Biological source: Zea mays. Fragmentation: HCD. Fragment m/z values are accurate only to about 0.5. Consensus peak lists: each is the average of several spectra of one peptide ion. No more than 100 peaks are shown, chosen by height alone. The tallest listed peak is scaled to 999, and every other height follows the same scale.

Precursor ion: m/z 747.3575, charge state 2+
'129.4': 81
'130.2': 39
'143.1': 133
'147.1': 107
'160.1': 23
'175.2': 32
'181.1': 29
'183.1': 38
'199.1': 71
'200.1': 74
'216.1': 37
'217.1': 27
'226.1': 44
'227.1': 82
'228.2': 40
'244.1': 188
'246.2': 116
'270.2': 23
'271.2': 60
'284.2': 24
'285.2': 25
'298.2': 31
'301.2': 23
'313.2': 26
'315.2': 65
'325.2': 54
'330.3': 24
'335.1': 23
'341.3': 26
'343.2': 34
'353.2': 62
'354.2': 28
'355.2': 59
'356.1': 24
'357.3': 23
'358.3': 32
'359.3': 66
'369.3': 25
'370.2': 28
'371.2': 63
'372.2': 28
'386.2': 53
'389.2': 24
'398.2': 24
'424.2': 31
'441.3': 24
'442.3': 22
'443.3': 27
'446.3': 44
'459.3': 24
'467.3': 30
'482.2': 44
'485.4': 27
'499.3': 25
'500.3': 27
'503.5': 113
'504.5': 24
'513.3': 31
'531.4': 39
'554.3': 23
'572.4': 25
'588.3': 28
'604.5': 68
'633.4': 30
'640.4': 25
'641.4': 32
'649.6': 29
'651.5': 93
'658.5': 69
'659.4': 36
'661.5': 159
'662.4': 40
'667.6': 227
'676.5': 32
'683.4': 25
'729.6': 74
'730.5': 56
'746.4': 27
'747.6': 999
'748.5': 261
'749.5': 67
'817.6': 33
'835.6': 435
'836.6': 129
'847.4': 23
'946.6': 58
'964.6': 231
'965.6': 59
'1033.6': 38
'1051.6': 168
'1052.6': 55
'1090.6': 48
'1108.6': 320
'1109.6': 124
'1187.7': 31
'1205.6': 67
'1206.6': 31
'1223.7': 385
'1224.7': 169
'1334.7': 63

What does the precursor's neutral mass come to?
1492.700 Da = 2 × (m/z − 1.00728).

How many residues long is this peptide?
16 residues in total.

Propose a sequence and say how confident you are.
AAQDGSESSGTGSIVK [99%]

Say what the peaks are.
147.1: y1; 246.2: y2; 359.3: y3; 446.3: y4; 503.5: y5; 604.5: y6; 661.5: y7; 835.6: y9; 964.6: y10; 1051.6: y11; 1108.6: y12; 1223.7: y13; 676.5: y14++; 143.1: b2; 271.2: b3; 386.2: b4; 443.3: b5; 130.2: y1-NH3; 341.3: y3-H2O; 485.4: y5-H2O; 946.6: y10-H2O; 1033.6: y11-H2O; 1090.6: y12-H2O; 1205.6: y13-H2O; 1334.7: y14-NH3; 667.6: y14-H2O++; 369.3: b4-NH3; 513.3: b6-NH3; 641.4: b7-H2O; 358.3: a4; 504.5: y5 isotope; 662.4: y7 isotope; 836.6: y9 isotope; 965.6: y10 isotope; 1052.6: y11 isotope; 1109.6: y12 isotope; 1224.7: y13 isotope

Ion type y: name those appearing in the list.
y1, y2, y3, y4, y5, y6, y7, y9, y10, y11, y12, y13 and y14.

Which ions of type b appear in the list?
b2, b3, b4 and b5.

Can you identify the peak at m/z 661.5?
The ion y7 accounts for m/z 661.5: the last 7 residues (GTGSIVK), charge 1+.